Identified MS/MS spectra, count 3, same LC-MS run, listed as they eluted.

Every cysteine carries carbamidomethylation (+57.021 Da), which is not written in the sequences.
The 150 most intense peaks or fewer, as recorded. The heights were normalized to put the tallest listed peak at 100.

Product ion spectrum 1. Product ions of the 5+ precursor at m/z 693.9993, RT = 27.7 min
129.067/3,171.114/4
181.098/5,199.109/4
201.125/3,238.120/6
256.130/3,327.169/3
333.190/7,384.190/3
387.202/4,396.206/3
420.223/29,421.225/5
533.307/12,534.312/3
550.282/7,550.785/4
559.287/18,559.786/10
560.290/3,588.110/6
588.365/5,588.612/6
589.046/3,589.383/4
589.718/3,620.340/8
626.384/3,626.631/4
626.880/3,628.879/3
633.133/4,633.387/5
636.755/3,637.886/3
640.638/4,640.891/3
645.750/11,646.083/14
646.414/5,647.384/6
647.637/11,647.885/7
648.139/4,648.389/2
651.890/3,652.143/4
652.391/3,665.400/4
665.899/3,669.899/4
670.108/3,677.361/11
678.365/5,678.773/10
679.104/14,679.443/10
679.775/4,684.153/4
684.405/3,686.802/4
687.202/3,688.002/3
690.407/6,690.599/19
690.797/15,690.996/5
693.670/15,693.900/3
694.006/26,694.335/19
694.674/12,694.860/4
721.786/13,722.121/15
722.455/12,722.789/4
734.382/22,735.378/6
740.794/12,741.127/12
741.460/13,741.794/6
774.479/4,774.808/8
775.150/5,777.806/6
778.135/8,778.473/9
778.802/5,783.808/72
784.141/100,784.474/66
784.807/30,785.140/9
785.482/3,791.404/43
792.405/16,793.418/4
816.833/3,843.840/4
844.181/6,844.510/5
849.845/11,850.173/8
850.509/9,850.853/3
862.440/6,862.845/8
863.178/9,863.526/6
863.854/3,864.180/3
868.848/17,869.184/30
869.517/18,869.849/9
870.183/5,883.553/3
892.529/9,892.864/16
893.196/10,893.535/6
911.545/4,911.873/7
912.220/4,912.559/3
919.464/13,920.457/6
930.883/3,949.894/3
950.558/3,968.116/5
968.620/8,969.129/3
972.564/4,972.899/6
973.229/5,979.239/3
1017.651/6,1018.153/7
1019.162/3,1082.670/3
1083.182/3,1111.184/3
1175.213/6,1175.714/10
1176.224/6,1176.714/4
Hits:
* PLKLRGKKKAKSKETAGLVEGEPTGAGGGSLSASR [very likely]
Explained peaks: 129.067 = internal-AG, 171.114 = internal-GL, 181.098 = internal-PT-H2O, 199.109 = internal-PT, 201.125 = internal-SL, 238.120 = internal-PTG-H2O, 256.130 = internal-PTG, 327.169 = internal-PTGA, 333.190 = y3, 384.190 = internal-PTGAG, 387.202 = y9-H2O++, 396.206 = y9++, 420.223 = y4, 421.225 = y4 iso1, 533.307 = y5, 534.312 = y5 iso1, 550.282 = y13-H2O++, 550.785 = y13-H2O++ iso1, 559.287 = y13++, 559.786 = y13++ iso1, 560.290 = y13++ iso2, 589.046 = b16+++, 589.383 = b16+++ iso1, 589.718 = b16+++ iso2, 620.340 = y6, 645.750 = b18+++, 646.083 = b18+++ iso1, 646.414 = b18+++ iso2, 677.361 = y7, 678.365 = y7 iso1, 678.773 = b19+++, 679.104 = b19+++ iso1, 679.443 = b19+++ iso2, 679.775 = b19+++ iso3, 690.599 = precursor-NH3^5, 690.797 = precursor-NH3^5 iso1, 690.996 = precursor-NH3^5 iso2, 721.786 = b20+++, 722.121 = b20+++ iso1, 722.455 = b20+++ iso2, 722.789 = b20+++ iso3, 734.382 = y8, 740.794 = b21+++, 741.127 = b21+++ iso1, 741.460 = b21+++ iso2, 741.794 = b21+++ iso3, 783.808 = b22+++, 784.141 = b22+++ iso1, 784.474 = b22+++ iso2, 784.807 = b22+++ iso3, 791.404 = y9, 792.405 = y9 iso1, 849.845 = b24+++, 850.173 = b24+++ iso1, 850.509 = b24+++ iso2, 862.440 = y10, 868.848 = b25+++, 869.184 = b25+++ iso1, 869.517 = b25+++ iso2, 869.849 = b25+++ iso3, 892.529 = b26+++, 892.864 = b26+++ iso1, 893.196 = b26+++ iso2, 893.535 = b26+++ iso3, 919.464 = y11, 968.116 = b18++, 968.620 = b18++ iso1, 969.129 = b18++ iso2, 1017.651 = b19++, 1018.153 = b19++ iso1, 1175.213 = b22++, 1175.714 = b22++ iso1, 1176.224 = b22++ iso2

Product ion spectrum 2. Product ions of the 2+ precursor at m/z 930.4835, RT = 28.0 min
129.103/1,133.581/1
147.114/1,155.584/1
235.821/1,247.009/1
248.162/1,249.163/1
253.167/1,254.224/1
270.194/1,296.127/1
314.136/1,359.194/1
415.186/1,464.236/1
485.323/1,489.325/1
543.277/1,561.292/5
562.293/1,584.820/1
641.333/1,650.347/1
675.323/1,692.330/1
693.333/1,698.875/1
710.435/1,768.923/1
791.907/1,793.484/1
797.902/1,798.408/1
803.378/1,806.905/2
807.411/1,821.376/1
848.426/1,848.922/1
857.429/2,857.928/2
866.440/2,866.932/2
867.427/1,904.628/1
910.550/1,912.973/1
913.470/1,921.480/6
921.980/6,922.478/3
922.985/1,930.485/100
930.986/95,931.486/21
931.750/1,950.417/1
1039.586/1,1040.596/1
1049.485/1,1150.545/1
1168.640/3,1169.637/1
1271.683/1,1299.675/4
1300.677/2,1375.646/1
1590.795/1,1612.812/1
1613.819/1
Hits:
* LRSKGPATVEEMPSETK [near certain]
Explained peaks: 129.103 = y1-H2O, 147.114 = y1, 248.162 = y2, 249.163 = y2 iso1, 253.167 = b2-NH3, 270.194 = b2, 296.127 = internal-PSE-H2O, 314.136 = internal-PSE, 359.194 = y3-H2O, 415.186 = internal-PSET, 464.236 = y4, 485.323 = b4, 543.277 = y5-H2O, 561.292 = y5, 562.293 = y5 iso1, 584.820 = b11++, 641.333 = b12-H2O++, 650.347 = b12++, 692.330 = y6, 693.333 = y6 iso1, 698.875 = b13++, 710.435 = b7, 793.484 = b8-H2O, 797.902 = b15-H2O++, 798.408 = b15-H2O++ iso1, 806.905 = b15++, 807.411 = b15++ iso1, 821.376 = y7, 848.426 = b16-H2O++, 848.922 = b16-H2O++ iso1, 857.429 = b16++, 857.928 = b16++ iso1, 910.550 = b9, 921.480 = precursor-H2O++, 921.980 = precursor-H2O++ iso1, 922.478 = precursor-H2O++ iso2, 922.985 = precursor-H2O++ iso3, 930.485 = precursor++, 930.986 = precursor++ iso1, 931.486 = precursor++ iso2, 950.417 = y8, 1039.586 = b10, 1040.596 = b10 iso1, 1049.485 = y9, 1150.545 = y10, 1168.640 = b11, 1169.637 = b11 iso1, 1271.683 = a12, 1299.675 = b12, 1300.677 = b12 iso1, 1375.646 = y13, 1590.795 = y15, 1612.812 = b15, 1613.819 = b15 iso1

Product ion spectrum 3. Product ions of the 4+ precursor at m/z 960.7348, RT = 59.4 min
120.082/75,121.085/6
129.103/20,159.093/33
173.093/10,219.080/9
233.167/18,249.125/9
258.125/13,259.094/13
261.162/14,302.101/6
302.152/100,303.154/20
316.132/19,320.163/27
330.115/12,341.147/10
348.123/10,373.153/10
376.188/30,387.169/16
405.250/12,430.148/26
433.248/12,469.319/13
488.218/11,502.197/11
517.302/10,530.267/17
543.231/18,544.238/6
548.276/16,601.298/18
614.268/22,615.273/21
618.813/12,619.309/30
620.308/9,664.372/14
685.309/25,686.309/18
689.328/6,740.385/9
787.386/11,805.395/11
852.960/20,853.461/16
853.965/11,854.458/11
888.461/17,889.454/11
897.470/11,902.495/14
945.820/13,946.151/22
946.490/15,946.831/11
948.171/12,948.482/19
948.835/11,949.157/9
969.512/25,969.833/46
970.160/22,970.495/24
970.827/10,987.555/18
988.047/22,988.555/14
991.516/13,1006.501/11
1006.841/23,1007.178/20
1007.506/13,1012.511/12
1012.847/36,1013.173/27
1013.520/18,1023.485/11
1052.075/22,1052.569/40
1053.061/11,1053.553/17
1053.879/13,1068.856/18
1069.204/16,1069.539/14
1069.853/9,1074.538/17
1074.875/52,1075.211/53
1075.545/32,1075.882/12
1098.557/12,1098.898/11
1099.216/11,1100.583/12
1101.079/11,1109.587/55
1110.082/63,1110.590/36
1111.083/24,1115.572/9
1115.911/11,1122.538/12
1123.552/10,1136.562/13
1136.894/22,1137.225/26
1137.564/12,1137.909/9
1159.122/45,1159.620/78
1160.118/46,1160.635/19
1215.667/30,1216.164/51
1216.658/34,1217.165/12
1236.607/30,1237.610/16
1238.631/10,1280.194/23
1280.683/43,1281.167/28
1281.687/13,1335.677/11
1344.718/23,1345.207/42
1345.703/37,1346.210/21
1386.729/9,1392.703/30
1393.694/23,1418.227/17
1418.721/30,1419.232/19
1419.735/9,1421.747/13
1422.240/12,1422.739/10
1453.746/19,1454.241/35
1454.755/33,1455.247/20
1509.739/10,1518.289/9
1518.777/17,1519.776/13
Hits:
* ATFLDAWEAM[+15.9949]EELVDEGLVKALGVSNFSHFQIEK [near certain]
Explained peaks: 120.082 = immonium F, 121.085 = immonium F iso1, 129.103 = y1-H2O, 159.093 = immonium W, 173.093 = b2, 219.080 = internal-AM[+15.9949], 233.167 = internal-FL-CO, 249.125 = internal-TF, 258.125 = internal-AW, 259.094 = internal-EE, 261.162 = internal-FL, 302.101 = internal-DEG, 302.152 = b3-H2O, 303.154 = b3-H2O iso1, 316.132 = internal-WE, 320.163 = b3, 330.115 = internal-EAM[+15.9949]-H2O, 348.123 = internal-EAM[+15.9949], 373.153 = internal-DAW, 376.188 = internal-FLD, 387.169 = internal-AWE, 405.250 = a4, 433.248 = b4, 502.197 = internal-DAWE, 517.302 = y4, 530.267 = b5-H2O, 548.276 = b5, 601.298 = b6-H2O, 618.813 = y10++, 619.309 = b6, 620.308 = b6 iso1, 664.372 = y5, 787.386 = b7-H2O, 805.395 = b7, 852.960 = y15++, 853.461 = y15++ iso1, 853.965 = y15++ iso2, 888.461 = y7, 902.495 = y16++, 945.820 = y25+++, 946.151 = y25+++ iso1, 946.490 = y25+++ iso2, 946.831 = y25+++ iso3, 987.555 = y18++, 1012.511 = y27+++, 1012.847 = y27+++ iso1, 1013.173 = y27+++ iso2, 1052.075 = y19++, 1052.569 = y19++ iso1, 1074.538 = y28+++, 1074.875 = y28+++ iso1, 1075.211 = y28+++ iso2, 1075.545 = y28+++ iso3, 1100.583 = y20-H2O++, 1101.079 = y20-H2O++ iso1, 1109.587 = y20++, 1110.082 = y20++ iso1, 1110.590 = y20++ iso2, 1111.083 = y20++ iso3, 1136.562 = y30+++, 1136.894 = y30+++ iso1, 1137.225 = y30+++ iso2, 1137.564 = y30+++ iso3, 1159.122 = y21++, 1159.620 = y21++ iso1, 1160.118 = y21++ iso2, 1215.667 = y22++, 1216.164 = y22++ iso1, 1216.658 = y22++ iso2, 1217.165 = y22++ iso3, 1236.607 = y10, 1237.610 = y10 iso1, 1280.194 = y23++, 1335.677 = y11, 1344.718 = y24++, 1392.703 = y12, 1418.227 = y25++, 1418.721 = y25++ iso1, 1419.232 = y25++ iso2, 1419.735 = y25++ iso3, 1421.747 = y26-CH4SO++, 1422.240 = y26-CH4SO++ iso1, 1422.739 = y26-CH4SO++ iso2, 1453.746 = y26++, 1454.241 = y26++ iso1, 1454.755 = y26++ iso2, 1455.247 = y26++ iso3, 1509.739 = y27-NH3++

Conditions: organism=Homo sapiens. The protease here was trypsin. Fragmentation mode: HCD.